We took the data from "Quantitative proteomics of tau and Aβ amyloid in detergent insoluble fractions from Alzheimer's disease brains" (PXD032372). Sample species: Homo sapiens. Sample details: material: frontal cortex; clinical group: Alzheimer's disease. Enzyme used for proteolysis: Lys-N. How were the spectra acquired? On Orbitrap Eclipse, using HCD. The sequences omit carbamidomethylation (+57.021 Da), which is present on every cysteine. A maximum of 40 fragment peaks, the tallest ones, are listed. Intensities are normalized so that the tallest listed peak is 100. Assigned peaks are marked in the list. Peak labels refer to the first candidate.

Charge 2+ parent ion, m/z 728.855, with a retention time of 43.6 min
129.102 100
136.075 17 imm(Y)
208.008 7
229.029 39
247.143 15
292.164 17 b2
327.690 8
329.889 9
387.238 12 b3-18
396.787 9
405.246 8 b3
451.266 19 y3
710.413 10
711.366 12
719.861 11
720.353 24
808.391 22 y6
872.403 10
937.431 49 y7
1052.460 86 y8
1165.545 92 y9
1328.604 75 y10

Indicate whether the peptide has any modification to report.
Nope.

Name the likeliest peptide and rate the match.
KYIDENQDRYI
Probability: 99%

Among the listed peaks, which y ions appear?
y3, y6, y7, y8, y9 and y10.